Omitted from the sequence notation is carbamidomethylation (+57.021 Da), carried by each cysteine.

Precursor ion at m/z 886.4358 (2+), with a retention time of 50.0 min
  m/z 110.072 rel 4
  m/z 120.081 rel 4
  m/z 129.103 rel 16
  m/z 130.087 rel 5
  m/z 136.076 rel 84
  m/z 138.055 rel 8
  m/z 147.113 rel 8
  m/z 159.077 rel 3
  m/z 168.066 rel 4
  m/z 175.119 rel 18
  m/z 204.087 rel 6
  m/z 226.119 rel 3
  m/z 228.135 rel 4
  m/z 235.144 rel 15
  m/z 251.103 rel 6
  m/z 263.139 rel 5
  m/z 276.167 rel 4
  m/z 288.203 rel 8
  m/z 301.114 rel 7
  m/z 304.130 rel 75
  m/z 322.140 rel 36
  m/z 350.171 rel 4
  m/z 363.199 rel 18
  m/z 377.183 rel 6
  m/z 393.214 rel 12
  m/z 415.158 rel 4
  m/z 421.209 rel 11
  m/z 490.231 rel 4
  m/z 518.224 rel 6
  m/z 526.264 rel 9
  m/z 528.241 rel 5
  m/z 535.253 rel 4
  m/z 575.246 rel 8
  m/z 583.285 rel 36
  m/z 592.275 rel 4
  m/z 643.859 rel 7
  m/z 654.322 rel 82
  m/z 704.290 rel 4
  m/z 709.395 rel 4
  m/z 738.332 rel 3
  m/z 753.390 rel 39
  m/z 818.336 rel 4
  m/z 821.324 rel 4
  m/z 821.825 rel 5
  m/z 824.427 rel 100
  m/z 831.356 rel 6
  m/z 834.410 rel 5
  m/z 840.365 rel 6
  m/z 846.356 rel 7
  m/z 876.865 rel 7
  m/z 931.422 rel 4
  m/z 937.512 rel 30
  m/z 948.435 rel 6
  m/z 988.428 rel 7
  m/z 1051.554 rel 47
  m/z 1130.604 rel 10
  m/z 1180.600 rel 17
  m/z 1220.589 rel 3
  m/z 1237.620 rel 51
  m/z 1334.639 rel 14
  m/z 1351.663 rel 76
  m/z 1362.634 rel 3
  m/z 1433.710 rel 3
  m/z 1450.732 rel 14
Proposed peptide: ASYVNGENIAVAGYSTR [99%]
Theoretical neutral mass: 1770.8537 Da | Precursor error: +1.9 ppm | Share of listed intensity explained: 85% | Organism: Homo sapiens | Order taken from the database: A1-S2
Fragment ions:
m/z 136.076: imm. Y
m/z 159.077: b2
m/z 175.119: y1
m/z 228.135: internal NI
m/z 235.144: internal YV-CO
m/z 251.103: internal SY
m/z 263.139: internal YV
m/z 276.167: y2
m/z 301.114: internal NGE
m/z 304.130: b3-H2O
m/z 322.140: b3
m/z 350.171: internal SYV
m/z 363.199: y3
m/z 377.183: internal YVN
m/z 393.214: a4
m/z 415.158: internal NGEN
m/z 421.209: b4
m/z 518.224: b5-NH3
m/z 526.264: y4
m/z 535.253: b5
m/z 575.246: b6-NH3
m/z 583.285: y5
m/z 592.275: b6
m/z 654.322: y6
m/z 704.290: b7-NH3
m/z 753.390: y7
m/z 818.336: b8-NH3
m/z 824.427: y8
m/z 931.422: b9-NH3
m/z 937.512: y9
m/z 1051.554: y10
m/z 1180.600: y11
m/z 1220.589: y12-NH3
m/z 1237.620: y12
m/z 1334.639: y13-NH3
m/z 1351.663: y13
m/z 1433.710: y14-NH3
m/z 1450.732: y14

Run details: The biological source of the sample is Homo sapiens. Recorded for this sample: material: bladder tissue; method: LC-MS/MS, Q Exactive HF. The fragmentation method was HCD.